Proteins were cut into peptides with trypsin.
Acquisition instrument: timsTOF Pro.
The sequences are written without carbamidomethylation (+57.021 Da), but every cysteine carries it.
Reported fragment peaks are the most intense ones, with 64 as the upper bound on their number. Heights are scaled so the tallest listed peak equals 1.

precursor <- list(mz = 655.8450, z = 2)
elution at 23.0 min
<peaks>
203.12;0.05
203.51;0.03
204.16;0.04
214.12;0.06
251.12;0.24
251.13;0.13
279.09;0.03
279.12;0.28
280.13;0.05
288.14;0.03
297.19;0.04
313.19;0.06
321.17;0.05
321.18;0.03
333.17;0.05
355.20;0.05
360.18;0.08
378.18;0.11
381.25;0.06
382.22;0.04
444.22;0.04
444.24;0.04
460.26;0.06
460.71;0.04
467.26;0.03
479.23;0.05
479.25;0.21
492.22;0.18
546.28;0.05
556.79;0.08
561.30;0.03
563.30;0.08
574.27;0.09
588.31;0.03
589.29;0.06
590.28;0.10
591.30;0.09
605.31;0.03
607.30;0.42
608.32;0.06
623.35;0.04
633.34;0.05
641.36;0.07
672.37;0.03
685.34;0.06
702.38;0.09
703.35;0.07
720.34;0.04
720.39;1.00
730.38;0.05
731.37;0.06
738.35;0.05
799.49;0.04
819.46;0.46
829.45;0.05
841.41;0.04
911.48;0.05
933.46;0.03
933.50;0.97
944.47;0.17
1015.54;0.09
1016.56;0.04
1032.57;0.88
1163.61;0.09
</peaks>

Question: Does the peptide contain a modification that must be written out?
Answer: No reportable modification.

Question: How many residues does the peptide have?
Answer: Residue count: 12.

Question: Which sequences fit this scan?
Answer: FMVNVLQSASSK
Probability: 99%

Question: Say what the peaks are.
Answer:
* 720.39 = y7
* 933.50 = y9
* 1032.57 = y10
* 819.46 = y8
* 607.30 = y6
* 279.12 = b2
* 251.12 = a2
* 479.25 = y5
* 492.22 = b4
* 378.18 = b3
* 590.28 = y6-NH3
* 1015.54 = y10-NH3
* 574.27 = b5-NH3
* 591.30 = b5
* 1163.61 = y11
* 702.38 = y7-H2O
* 563.30 = a5
* 360.18 = b3-H2O
* 703.35 = y7-NH3
* 589.29 = y6-H2O
* 313.19 = internal-VNV
* 321.17 = y3
* 467.26 = y9^2

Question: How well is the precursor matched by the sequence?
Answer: theoretical_mz=655.8423; error=+4.1 ppm.

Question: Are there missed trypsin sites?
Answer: No missed cleavages.

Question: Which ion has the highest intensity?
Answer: The peak at m/z 720.39 is assigned to y7, which represents the last 7 residues (LQSASSK), charge 1+.